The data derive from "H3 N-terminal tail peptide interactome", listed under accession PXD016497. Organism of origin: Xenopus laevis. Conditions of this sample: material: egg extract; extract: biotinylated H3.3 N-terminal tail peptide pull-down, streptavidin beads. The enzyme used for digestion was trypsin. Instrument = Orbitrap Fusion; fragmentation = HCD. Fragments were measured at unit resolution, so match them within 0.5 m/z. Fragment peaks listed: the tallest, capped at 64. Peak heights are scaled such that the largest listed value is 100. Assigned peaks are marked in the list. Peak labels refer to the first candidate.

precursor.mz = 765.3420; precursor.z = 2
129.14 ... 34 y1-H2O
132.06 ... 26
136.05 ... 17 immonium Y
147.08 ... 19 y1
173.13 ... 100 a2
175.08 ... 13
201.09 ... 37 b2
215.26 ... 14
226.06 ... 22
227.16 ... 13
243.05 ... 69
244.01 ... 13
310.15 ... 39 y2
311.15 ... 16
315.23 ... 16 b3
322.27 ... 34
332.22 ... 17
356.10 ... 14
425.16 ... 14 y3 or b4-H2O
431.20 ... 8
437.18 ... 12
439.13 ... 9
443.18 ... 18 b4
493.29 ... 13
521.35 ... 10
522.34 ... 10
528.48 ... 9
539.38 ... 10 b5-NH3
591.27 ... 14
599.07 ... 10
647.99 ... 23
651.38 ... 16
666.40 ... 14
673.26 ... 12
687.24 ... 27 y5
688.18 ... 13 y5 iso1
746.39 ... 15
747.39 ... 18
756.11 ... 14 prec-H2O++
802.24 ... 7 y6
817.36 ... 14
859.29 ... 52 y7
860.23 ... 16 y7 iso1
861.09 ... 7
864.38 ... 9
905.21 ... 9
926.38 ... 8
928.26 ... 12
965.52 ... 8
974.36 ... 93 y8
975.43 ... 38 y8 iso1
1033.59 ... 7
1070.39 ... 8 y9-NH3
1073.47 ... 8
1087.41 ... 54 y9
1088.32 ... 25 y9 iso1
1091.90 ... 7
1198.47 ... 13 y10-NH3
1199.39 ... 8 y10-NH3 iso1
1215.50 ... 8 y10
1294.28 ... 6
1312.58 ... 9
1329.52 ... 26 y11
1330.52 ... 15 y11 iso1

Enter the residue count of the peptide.
13 residues.

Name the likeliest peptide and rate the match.
TVNQIDGDFDDYK - 0.99

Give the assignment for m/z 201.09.
The peak at m/z 201.09 is b2: the first 2 residues (TV), charge 1+.

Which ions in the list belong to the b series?
b2, b3 and b4.

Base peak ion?
You are looking at a2 at m/z 173.13, which corresponds to the first 2 residues (TV), charge 1+, minus CO.

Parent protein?
ATP-binding cassette sub-family F member 1 (abcf1.L, Q66J73), residues 857 to 869; the same sequence is also encoded elsewhere (other genes: 1).